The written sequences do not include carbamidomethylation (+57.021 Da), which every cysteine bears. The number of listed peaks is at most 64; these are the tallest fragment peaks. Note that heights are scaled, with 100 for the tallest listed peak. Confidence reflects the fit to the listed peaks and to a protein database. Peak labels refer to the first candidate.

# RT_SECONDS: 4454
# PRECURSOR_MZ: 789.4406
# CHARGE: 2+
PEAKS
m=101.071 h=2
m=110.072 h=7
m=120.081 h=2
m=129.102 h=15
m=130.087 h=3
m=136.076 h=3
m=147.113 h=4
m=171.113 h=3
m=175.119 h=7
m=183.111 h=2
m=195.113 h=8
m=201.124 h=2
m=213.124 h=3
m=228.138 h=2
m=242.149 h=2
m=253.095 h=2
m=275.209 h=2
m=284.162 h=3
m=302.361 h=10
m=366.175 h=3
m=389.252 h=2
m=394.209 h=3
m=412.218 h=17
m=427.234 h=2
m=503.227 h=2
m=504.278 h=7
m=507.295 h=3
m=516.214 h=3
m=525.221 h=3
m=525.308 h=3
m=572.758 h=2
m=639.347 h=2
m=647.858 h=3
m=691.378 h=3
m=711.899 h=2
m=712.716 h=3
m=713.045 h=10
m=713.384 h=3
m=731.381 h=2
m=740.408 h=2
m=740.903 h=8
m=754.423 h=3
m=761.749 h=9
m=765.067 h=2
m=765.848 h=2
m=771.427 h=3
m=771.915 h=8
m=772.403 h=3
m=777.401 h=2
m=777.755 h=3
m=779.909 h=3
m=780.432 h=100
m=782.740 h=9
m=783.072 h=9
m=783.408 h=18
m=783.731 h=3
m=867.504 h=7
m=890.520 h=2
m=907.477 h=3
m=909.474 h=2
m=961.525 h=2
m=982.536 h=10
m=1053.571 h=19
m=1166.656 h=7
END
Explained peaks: 147.11 (y1 +K), 275.21 (y2 +K), 389.25 (y3 +N), 504.28 (y4 +D), 754.42 (y6 +HL), 867.50 (y7 +L), 982.54 (y8 +D), 1053.57 (y9 +A), 1166.66 (y10 +L), 647.86 (y11++ +Q), 711.90 (y13++ +GA), 213.12 (b2 +(ac)-LG), 284.16 (b3 +A), 412.22 (b4 +Q), 525.31 (b5 +L), 129.10 (y1-H2O), 130.09 (y1-NH3), 639.35 (y11-NH3++), 195.11 (b2-H2O), 394.21 (b4-H2O), 507.30 (b5-H2O), 780.43 (parent-H2O++), 242.15 (int QL), 101.07 (imm. Q), 110.07 (imm. H)
Assignment: (ac)-LGAQLADLHLDNKK 90%
Modifications: acetylation on the N-terminus | Bond coverage: 12 of 13 | Taxon: Homo sapiens | Measured neutral mass: 1576.867 Da | Residues the ladder does not order: H9-L10

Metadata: The sample under study is from Homo sapiens. Recorded for this sample: material: cultured breast cancer cells. The digesting enzyme was trypsin. For these spectra the fragmentation method was HCD.